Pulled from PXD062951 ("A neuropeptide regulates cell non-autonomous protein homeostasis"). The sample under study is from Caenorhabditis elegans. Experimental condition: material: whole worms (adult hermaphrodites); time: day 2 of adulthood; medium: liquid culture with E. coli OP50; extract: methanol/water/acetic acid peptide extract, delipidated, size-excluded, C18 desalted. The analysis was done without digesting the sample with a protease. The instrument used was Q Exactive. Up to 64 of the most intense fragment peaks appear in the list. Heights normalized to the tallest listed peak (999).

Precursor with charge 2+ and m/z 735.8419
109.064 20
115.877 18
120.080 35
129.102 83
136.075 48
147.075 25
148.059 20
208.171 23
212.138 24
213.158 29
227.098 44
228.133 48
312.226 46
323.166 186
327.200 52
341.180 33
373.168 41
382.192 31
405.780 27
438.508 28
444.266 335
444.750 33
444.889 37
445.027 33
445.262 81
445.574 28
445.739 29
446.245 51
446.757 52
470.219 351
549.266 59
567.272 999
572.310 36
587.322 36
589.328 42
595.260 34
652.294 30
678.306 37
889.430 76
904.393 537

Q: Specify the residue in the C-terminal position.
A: Glutamate, i.e. E.

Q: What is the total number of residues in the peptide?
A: A total of 13 residues.

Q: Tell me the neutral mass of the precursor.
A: From (m/z − 1.00728) × 2 we get 1469.669 Da.

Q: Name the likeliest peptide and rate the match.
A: EPEPEPPQPPPQE [99%]

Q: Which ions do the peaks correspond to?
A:
mz,ion
148.059,y1
227.098,b2
323.166,internal PPQ
373.168,y3
470.219,y4
549.266,y5-H2O
567.272,y5
678.306,y6-NH3
889.430,y8
904.393,b8

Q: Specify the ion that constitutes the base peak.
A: The signal at m/z 567.272 is annotated y5: the last 5 residues (PPPQE), charge 1+.